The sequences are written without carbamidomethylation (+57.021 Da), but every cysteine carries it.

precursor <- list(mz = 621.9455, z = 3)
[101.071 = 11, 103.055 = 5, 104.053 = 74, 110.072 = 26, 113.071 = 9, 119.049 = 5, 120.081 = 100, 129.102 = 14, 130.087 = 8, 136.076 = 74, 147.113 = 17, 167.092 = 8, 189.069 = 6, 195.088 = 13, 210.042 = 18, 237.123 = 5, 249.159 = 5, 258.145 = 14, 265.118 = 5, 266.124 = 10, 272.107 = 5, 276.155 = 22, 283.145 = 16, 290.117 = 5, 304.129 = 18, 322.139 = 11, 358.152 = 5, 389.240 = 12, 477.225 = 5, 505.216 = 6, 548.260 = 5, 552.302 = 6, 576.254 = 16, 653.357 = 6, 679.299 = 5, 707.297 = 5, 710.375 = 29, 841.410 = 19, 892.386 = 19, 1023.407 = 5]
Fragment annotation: y(1)+ 147.113, y(2)+ 276.155, y(3)+ 389.240, y(4)+ 552.302, y(5)+ 653.357, y(6)+ 710.375, y(7)+ 841.410, b(4)+ 505.216, b(5)+ 576.254, b(6)+ 707.297, b(8)+ 892.386, b(9)+ 1023.407, y(1)-H2O+ 129.102, y(1)-NH3+ 130.087, y(2)-H2O+ 258.145, a(2)+ 283.145, a(4)+ 477.225, a(5)+ 548.260, a(6)+ 679.299, internal GH-CO 167.092, internal GM 189.069, internal GH 195.088, internal TY-CO 237.123, internal TY 265.118, internal GHA 266.124, internal MGT-H2O 272.107, internal MGT 290.117, internal GTY-H2O 304.129, internal GTY 322.139, internal YGH 358.152, imm(Q) 101.071, imm(M) 104.053, imm(H) 110.072, imm(F) 120.081, imm(Y) 136.076
Putative peptide: FYGHAMQGMMGTYLEK
P(correct): 0.99
Modified residues: none
Elemental formula: C83H122N20O23S3
Theoretical neutral mass: 1862.8154 Da
Error: -0.4 ppm
Matched intensity: 93%
Bonds covered: 11 of 15
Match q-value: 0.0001
Observed mass: 1862.815 Da
Order not shown by the fragments: F1-H4, Q7-G8

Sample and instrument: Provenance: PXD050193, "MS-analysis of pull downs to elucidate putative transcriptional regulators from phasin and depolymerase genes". Taxon: Cupriavidus necator H16. The sample: strain: Re2058/pCB113 (derived from H16); material: promoter pull-down eluate from crude protein extract; medium: mineral salts medium with canola oil and urea; treatment: promoter DNA pull-down. Protein digestion was performed with trypsin. MS/MS acquired on Q Exactive HF. These are deconvoluted peaks, so an ion of higher charge, the precursor included, can appear at its 1+ m/z.